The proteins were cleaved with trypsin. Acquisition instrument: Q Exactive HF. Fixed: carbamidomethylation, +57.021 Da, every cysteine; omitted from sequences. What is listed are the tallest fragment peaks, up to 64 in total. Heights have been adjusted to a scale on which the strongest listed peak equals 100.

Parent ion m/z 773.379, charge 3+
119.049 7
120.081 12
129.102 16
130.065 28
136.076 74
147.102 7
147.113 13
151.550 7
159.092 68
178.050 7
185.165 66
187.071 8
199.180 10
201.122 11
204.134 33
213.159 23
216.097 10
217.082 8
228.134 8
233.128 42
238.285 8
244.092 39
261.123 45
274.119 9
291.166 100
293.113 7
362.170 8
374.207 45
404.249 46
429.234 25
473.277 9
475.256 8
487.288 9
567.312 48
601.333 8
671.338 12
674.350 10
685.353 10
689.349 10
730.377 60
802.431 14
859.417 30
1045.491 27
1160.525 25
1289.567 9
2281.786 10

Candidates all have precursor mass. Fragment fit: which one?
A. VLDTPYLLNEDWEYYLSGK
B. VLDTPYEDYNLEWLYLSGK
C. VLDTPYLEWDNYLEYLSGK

VLDTPYLLNEDWEYYLSGK, option A. A count of matched b and y ions gives 14 for A, 8 for B and 9 for C.

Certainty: 0.99
Fragment matches:
| m/z | ion |
|---|---|
| 291.166 | y3 |
| 136.076 | Imm-Y |
| 159.092 | Imm-W |
| 185.165 | a2 |
| 730.377 | y6 |
| 567.312 | y5 |
| 404.249 | y4 |
| 374.207 | internal PYL |
| 261.123 | internal PY |
| 233.128 | internal PY-CO |
| 244.092 | internal NE |
| 204.134 | y2 |
| 859.417 | y7 |
| 1045.491 | y8 |
| 429.234 | b4 |
| 1160.525 | y9 |
| 213.159 | b2 |
| 129.102 | y1-H2O |
| 802.431 | b7 |
| 147.113 | y1 |
| 671.338 | b6-H2O |
| 201.122 | internal LS |
| 689.349 | b6 |
| 216.097 | internal NE-CO |
| 1289.567 | y10 |
| 487.288 | internal PYLL |
| 217.082 | internal DT |
| 228.134 | internal LN |
| 601.333 | internal PYLLN |
| 475.256 | internal TPYL |
| 362.170 | internal TPY |
| 293.113 | internal EY |